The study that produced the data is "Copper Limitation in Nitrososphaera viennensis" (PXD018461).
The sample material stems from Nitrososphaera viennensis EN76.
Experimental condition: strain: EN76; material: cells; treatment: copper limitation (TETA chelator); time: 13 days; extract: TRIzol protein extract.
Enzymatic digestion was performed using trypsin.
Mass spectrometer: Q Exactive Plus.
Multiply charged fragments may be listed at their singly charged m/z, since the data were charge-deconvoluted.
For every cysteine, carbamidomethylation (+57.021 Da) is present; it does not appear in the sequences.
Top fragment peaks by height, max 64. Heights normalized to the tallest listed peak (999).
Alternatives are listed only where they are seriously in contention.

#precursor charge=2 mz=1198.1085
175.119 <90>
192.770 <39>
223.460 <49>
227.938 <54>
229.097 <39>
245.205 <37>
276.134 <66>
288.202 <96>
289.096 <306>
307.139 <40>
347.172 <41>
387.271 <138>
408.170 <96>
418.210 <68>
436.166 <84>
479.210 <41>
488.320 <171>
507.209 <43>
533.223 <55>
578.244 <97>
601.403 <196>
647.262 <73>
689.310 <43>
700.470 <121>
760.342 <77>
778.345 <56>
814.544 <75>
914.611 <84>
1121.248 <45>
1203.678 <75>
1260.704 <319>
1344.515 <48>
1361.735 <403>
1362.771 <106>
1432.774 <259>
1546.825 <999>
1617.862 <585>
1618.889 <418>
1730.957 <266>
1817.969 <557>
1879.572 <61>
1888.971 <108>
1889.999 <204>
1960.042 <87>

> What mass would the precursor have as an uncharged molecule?
2394.202 Da = 2 × (m/z − 1.00728).

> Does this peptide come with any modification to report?
No, nothing to report.

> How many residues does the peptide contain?
23 residues in total.

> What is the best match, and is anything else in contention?
CAGFAASLANATGCETIVLTVIR
P(correct): 99%
Alternatives: nothing close

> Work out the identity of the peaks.
y1 at 175.119 | int. AGF at 276.134 | y2 at 288.202 | b3 at 289.096 | int. AGFA at 347.172 | y3 at 387.271 | a4 at 408.170 | b4 at 436.166 | a5 at 479.210 | y4 at 488.320 | b5 at 507.209 | b6 at 578.244 | y5 at 601.403 | b7-H2O at 647.262 | y6 at 700.470 | b8-H2O at 760.342 | b8 at 778.345 | y8 at 914.611 | y10 at 1203.678 | y11 at 1260.704 | y12 at 1361.735 | y13 at 1432.774 | y14 at 1546.825 | y15 at 1617.862 | y16 at 1730.957 | y17 at 1817.969 | y19 at 1960.042

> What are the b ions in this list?
b3, b4, b5, b6 and b8.

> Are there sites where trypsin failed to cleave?
None were missed.

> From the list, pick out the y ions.
y1, y2, y3, y4, y5, y6, y8, y10, y11, y12, y13, y14, y15, y16, y17 and y19.